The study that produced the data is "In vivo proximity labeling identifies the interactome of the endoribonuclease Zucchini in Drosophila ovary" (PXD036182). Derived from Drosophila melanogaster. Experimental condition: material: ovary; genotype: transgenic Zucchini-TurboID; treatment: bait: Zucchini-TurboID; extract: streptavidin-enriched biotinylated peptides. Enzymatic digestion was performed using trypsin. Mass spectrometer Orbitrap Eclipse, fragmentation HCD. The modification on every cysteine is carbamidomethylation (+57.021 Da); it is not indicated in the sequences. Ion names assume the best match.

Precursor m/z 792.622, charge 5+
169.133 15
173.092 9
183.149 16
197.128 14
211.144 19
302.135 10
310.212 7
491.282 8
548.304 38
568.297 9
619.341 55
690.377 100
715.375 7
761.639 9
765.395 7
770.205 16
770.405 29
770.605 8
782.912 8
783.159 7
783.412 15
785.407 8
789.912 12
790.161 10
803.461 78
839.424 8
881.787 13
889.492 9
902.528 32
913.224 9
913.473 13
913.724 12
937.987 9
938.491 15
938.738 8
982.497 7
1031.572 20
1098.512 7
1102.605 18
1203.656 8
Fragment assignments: {"y8": 690.377, "y9": 803.461, "y7": 619.341, "y6": 548.304, "y10": 902.528, "y11": 1031.572, "b2": 211.144, "y12": 1102.605, "a2": 183.149, "internal PV-CO": 169.133, "internal PV": 197.128, "b23^3": 881.787, "internal TAE": 302.135, "internal TA": 173.092, "b5": 568.297, "y13": 1203.656, "y5": 491.282, "b3": 310.212, "b9": 1098.512}
Candidate: LPVEELCQEVKNFDAAIVRSDTKITAEVLAAGSGSLK
Confidence: high
PTMs: only the fixed ones
Molecular formula: C172H288N46O58S
Bonds covered: 14 of 36
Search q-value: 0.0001
Protein's organism: Drosophila melanogaster
Observed mass: 3958.074 Da
Order not shown by the fragments: L1-P2, L6-E9, V10-K23, S33-K37